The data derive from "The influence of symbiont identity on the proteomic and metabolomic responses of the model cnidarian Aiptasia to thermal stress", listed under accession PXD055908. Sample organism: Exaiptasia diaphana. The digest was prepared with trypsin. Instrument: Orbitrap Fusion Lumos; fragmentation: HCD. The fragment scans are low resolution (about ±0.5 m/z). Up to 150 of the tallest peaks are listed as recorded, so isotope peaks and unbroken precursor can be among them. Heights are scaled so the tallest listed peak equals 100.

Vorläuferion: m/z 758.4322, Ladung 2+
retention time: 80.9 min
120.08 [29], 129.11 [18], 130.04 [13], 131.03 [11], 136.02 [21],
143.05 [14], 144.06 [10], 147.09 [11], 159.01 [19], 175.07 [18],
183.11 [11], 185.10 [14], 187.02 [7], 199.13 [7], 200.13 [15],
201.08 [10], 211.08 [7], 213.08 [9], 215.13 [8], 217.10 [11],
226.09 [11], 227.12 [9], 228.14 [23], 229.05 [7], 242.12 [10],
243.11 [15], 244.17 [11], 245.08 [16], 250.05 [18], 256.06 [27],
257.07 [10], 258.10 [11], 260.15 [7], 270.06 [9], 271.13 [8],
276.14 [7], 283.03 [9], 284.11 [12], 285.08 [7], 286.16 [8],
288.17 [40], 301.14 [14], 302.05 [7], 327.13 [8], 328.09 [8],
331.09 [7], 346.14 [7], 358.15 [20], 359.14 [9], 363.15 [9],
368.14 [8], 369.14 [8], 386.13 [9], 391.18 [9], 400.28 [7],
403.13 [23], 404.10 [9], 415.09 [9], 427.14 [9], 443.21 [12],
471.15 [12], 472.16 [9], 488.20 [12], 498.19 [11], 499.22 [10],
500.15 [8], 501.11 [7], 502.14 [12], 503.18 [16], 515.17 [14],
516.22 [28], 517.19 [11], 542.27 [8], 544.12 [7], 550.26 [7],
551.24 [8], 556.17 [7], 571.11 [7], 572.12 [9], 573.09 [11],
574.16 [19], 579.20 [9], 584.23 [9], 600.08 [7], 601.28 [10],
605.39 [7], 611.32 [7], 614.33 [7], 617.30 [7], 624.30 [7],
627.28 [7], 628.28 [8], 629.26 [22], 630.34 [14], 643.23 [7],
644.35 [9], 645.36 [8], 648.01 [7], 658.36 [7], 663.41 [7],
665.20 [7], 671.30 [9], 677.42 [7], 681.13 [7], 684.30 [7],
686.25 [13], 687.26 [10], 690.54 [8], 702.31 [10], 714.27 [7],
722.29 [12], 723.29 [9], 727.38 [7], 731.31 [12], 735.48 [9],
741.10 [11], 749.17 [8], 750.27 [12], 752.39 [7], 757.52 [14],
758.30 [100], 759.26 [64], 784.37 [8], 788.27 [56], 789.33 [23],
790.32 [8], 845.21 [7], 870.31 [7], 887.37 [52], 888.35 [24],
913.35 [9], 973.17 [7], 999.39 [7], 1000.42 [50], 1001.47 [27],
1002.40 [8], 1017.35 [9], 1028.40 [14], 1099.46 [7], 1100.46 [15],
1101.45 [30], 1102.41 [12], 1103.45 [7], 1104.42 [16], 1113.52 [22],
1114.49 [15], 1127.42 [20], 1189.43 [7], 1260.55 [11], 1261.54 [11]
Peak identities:
175.07	y(1)
288.17	y(2)
502.14	y(4)
731.31	y(6)
788.27	y(7)
887.37	y(8)
1000.42	y(9)
1260.55	y(11)
159.01	b(1)
256.06	b(2)
516.22	b(4)
629.26	b(5)
270.06	y(2)-H2O
714.27	y(6)-NH3
498.19	b(4)-H2O
611.32	b(5)-H2O
228.14	a(2)
488.20	a(4)
601.28	a(5)
403.13	b(3) or y(3)
1113.52	b(10) or y(10)
120.08	imm. F
517.19	b(4) M+1
789.33	y(7) M+1
888.35	y(8) M+1
1001.47	y(9) M+1
1261.54	y(11) M+1
ID: [Carbamidomethyl]-TPFLLVGTQVDLR
Confidence: more likely than not
Close rivals: none close